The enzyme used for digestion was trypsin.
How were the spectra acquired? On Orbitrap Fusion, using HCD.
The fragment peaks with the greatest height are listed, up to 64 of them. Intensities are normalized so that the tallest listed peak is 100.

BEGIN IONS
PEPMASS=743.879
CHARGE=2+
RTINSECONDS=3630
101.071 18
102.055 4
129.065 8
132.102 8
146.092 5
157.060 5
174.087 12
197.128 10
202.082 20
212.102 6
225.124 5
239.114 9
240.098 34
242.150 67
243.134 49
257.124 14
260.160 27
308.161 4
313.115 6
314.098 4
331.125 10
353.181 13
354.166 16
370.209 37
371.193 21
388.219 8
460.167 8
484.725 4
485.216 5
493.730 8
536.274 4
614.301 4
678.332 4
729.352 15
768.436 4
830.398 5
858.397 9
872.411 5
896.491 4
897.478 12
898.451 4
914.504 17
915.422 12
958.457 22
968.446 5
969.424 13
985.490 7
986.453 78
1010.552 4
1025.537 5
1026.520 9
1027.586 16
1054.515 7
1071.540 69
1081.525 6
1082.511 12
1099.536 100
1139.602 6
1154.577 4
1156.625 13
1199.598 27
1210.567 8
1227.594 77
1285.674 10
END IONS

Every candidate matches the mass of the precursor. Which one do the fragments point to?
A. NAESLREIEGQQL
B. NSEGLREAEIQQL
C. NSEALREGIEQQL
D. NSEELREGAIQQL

Chosen: D (NSEELREGAIQQL). The counts of b and y ions that match are 7 for A, 13 for B, 11 for C and 19 for D.

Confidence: very strong, 99%
Peak labels:
ion	m/z
imm(Q)	101.071
imm(E)	102.055
int GA	129.065
y1	132.102
a2	174.087
b2	202.082
y2-H2O	242.150
y2-NH3	243.134
int QQ	257.124
y2	260.160
b3-H2O	313.115
b3-NH3	314.098
b3	331.125
y3-H2O	370.209
y3-NH3	371.193
y3	388.219
b4	460.167
b9-H2O++	484.725
b9-NH3++	485.216
b9++	493.730
b11++	614.301
b12++	678.332
b6	729.352
a7	830.398
b7	858.397
y8-H2O	896.491
y8-NH3	897.478
y8	914.504
b8	915.422
a9	958.457
b9-H2O	968.446
b9-NH3	969.424
b9	986.453
y9-NH3	1010.552
y9	1027.586
a10	1071.540
b10-H2O	1081.525
b10-NH3	1082.511
b10	1099.536
y10-NH3	1139.602
y10	1156.625
a11	1199.598
b11-NH3	1210.567
b11	1227.594
y11	1285.674